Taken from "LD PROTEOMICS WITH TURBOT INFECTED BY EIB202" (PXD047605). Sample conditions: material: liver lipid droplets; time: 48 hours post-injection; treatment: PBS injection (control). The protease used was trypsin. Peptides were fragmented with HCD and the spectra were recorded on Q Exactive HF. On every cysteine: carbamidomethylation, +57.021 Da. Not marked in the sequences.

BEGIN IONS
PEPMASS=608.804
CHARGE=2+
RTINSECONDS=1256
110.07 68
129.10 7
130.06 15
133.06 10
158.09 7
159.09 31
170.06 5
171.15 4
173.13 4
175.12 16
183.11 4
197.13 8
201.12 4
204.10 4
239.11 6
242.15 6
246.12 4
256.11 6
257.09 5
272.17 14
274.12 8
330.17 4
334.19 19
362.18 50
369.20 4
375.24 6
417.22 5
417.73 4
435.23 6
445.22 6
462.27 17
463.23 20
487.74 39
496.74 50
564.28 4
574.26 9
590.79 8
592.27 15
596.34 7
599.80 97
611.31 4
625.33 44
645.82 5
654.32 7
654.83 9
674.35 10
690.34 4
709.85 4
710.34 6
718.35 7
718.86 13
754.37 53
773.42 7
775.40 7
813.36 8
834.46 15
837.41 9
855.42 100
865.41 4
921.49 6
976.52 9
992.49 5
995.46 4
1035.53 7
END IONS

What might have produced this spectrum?
  [Gln->pyro-Glu]-QIHTEYSSLR (prob. 0.99)

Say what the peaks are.
175.12: y1 | 375.24: y3 | 462.27: y4 | 625.33: y5 | 754.37: y6 | 855.42: y7 | 992.49: y8 | 496.74: y8++ | 362.18: b3 | 463.23: b4 | 592.27: b5 | 158.09: y1-NH3 | 837.41: y7-H2O | 487.74: y8-H2O++ | 445.22: b4-H2O | 574.26: b5-H2O | 197.13: a2 | 334.19: a3 | 435.23: a4 | 564.28: a5 | 599.80: prec-H2O++ | 173.13: SL-CO internal | 183.11: SL-H2O internal | 201.12: SL internal | 239.11: HT internal | 110.07: imm H

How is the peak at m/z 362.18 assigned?
The peak at m/z 362.18 belongs to b3, i.e. the first 3 residues (QIH), charge 1+.